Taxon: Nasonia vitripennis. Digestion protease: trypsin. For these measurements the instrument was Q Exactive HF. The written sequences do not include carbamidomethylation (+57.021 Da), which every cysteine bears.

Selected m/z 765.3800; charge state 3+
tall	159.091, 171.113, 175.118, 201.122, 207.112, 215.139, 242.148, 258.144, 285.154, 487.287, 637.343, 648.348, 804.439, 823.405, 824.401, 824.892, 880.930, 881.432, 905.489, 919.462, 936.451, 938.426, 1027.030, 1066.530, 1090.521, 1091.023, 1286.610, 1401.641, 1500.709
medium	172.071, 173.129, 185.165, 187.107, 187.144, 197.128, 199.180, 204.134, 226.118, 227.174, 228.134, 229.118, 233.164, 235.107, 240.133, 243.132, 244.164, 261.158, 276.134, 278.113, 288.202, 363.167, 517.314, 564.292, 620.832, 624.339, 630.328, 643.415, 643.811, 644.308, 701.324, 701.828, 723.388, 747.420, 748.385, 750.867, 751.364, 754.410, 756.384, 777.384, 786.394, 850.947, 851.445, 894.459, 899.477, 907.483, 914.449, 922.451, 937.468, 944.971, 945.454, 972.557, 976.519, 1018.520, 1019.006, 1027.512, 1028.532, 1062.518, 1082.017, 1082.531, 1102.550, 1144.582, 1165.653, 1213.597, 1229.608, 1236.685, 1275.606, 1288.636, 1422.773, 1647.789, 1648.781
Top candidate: IGSFQLFVDGYKDADYWLR at M+1 (confidence 60%); IGSFQ(+0.98)LFVDGYKDADYWLR (confidence 30%)
The extra dalton could be deamidation or an isotope peak.
Taxon: Nasonia vitripennis
Identified fragments, taking the likeliest candidate: y1 = 175.12; y2 = 288.20; y4 = 637.34; y6 = 823.41; y7 = 938.43; y8 = 1066.53; y9 = 1229.61; y10 = 1286.61; y10²⁺ = 643.81; y11 = 1401.64; y11²⁺ = 701.32; y12 = 1500.71; y12²⁺ = 750.87; y13 = 1647.79; y13²⁺ = 824.40; y14²⁺ = 880.93; y15²⁺ = 944.97; y18²⁺ = 1090.52; b2 = 171.11; b3 = 258.14; y15-NH3²⁺ = 936.45; y18-NH3²⁺ = 1082.02; b3-H2O = 240.13; internal-SFQ = 363.17; imm. W = 159.09; y10²⁺ 13C = 644.31; y11²⁺ 13C = 701.83; y12²⁺ 13C = 751.36; y14²⁺ 13C = 881.43; y18²⁺ 13C = 1091.02; y13 13C = 1648.78